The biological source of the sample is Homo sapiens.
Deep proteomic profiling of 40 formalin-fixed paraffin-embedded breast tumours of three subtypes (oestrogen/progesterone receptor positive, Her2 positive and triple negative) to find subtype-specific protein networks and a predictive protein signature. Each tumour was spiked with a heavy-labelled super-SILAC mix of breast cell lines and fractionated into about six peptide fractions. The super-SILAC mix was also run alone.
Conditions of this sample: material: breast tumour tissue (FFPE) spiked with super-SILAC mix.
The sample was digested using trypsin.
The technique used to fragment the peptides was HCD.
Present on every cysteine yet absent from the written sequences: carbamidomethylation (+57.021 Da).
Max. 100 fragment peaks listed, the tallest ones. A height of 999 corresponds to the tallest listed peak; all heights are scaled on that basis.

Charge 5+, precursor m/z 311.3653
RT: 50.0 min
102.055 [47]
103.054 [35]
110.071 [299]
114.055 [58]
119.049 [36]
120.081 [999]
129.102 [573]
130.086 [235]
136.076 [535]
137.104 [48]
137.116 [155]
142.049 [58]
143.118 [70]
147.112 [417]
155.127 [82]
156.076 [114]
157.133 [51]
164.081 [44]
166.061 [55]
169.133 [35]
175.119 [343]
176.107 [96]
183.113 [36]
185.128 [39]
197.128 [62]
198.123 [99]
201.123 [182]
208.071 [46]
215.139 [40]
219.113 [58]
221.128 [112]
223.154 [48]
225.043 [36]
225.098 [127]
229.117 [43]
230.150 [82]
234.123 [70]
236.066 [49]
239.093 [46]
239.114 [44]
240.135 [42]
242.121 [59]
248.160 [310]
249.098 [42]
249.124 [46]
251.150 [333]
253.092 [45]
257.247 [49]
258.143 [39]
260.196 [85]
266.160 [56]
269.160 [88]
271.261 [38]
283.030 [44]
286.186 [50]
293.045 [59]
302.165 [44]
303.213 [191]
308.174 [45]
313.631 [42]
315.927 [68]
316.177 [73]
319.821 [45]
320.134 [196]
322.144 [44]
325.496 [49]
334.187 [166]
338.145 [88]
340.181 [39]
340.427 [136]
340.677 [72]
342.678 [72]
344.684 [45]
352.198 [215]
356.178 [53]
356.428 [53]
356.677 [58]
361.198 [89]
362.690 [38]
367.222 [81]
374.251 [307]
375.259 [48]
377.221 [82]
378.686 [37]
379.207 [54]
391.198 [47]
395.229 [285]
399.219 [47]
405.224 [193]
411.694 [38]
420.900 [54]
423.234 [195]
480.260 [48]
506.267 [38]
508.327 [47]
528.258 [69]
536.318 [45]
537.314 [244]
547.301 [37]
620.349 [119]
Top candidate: LDHKFDLM(+15.99)YAKR
How sure: 0.99
Not ruled out: n/a
Mods: oxidation on M8; Elemental formula: C70H109N19O19S; Calculated monoisotopic mass: 1551.7868 Da; Error: +2.1 ppm; Intensity explained: 34%; Bonds covered: 7 of 11; Measured neutral mass: 1551.790 Da; Stretches of unproven order: L1-D2, H3-D6
Fragment annotation: 110.07 H immonium; 120.08 F immonium; 136.08 Y immonium; 175.12 y1; 201.12 a2; 229.12 b2; 269.16 y4(2+); 286.19 y2-NH3; 303.21 y2; 342.68 y5(2+); 367.22 y6-CH4SO(2+); 374.25 y3; 378.69 b6(2+); 391.20 internal KFD; 399.22 y6(2+); 528.26 internal DHKF; 537.31 y4; 620.35 y5-CH4SO